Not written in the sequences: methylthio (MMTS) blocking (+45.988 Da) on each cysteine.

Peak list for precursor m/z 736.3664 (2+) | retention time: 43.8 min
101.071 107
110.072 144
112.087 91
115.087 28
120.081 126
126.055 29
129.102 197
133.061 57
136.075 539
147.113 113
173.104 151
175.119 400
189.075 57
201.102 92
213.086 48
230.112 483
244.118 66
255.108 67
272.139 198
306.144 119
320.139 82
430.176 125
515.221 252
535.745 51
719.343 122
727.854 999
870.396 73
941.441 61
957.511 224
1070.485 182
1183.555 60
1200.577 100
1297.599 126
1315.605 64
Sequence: RDQDNLQAELNR [high]
Mods: none | Formula: C58H98N22O23 | Theoretical neutral mass: 1470.7175 Da | Error: +0.5 ppm | Share of listed intensity explained: 54% | Bonds covered: 8 of 11 | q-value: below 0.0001 | Protein: Kinesin-like protein (KIF5B, E1C3A1) | Position in protein: 465-476 | Stretches of unproven order: Q3-D4, N5-Q7
Assigned peaks:
* 101.071 = imm(Q)
* 112.087 = imm(R-NH3)
* 175.119 = y1
* 255.108 = b2-NH3
* 272.139 = b2
* 515.221 = b4
* 535.745 = b9++
* 727.854 = parent-NH3++
* 870.396 = b7
* 941.441 = b8
* 957.511 = y8
* 1070.485 = b9
* 1183.555 = b10
* 1200.577 = y10
* 1297.599 = b11
* 1315.605 = y11

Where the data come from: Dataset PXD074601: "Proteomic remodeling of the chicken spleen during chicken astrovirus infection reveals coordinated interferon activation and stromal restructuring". Organism: Gallus gallus. Recorded for this sample: strain: specific-pathogen-free White Leghorn; material: spleen; time: 4 days post-infection. Cleavage enzyme: trypsin. Acquired on Q Exactive.